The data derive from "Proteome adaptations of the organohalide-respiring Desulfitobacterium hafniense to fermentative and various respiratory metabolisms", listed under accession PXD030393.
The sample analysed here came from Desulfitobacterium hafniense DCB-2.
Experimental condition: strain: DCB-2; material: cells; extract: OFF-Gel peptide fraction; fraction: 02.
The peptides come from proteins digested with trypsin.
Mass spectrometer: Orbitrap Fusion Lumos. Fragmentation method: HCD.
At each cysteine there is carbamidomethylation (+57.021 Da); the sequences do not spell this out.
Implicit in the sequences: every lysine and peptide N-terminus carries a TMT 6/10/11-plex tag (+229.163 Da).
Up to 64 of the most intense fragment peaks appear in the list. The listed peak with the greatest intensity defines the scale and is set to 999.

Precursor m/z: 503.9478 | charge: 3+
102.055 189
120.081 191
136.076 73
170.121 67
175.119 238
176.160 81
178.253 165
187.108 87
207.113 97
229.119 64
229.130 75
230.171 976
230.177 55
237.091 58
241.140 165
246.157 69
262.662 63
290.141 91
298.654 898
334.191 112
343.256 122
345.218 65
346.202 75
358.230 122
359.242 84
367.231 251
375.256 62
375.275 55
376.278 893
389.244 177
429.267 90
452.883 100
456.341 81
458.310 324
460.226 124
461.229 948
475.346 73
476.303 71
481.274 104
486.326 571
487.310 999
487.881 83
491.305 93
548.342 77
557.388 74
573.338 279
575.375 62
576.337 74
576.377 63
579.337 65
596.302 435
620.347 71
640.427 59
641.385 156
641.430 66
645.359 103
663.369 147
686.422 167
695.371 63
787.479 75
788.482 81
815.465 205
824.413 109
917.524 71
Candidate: HNDVELDVLAR (prob. 99%)
PTMs: only the fixed ones; Formula: C62[13C]4H109N18[15N]O21; Monoisotopic mass: 1508.8150 Da; Share of listed intensity explained: 40%; Cleavages seen: 10 of 10; Termini: one end was not made by the enzyme; Order not shown by the fragments: none
Peak identities:
102.055 189 imm E
120.081 191 ?
136.076 73 ?
170.121 67 ?
175.119 238 y1+
176.160 81 ?
178.253 165 ?
187.108 87 ?
207.113 97 ?
229.119 64 ?
229.130 75 y2-NH3+
230.171 976 tag ion
230.177 55 ?
237.091 58 ?
241.140 165 b2++
246.157 69 y2+
262.662 63 ?
290.141 91 b3-NH3++
298.654 898 b3++
334.191 112 ?
343.256 122 ?
345.218 65 ?
346.202 75 ?
358.230 122 ?
359.242 84 y3+
367.231 251 b1+
375.256 62 ?
375.275 55 ?
376.278 893 ?
389.244 177 ?
429.267 90 ?
452.883 100 ?
456.341 81 ?
458.310 324 y4+
460.226 124 ?
461.229 948 ?
475.346 73 ?
476.303 71 ?
481.274 104 b2+
486.326 571 ?
487.310 999 ?
487.881 83 ?
491.305 93 ?
548.342 77 ?
557.388 74 ?
573.338 279 y5+
575.375 62 ?
576.337 74 ?
576.377 63 ?
579.337 65 ?
596.302 435 b3+
620.347 71 ?
640.427 59 ?
641.385 156 ?
641.430 66 ?
645.359 103 ?
663.369 147 ?
686.422 167 y6+
695.371 63 b4+
787.479 75 ?
788.482 81 ?
815.465 205 y7+
824.413 109 b5+
917.524 71 ?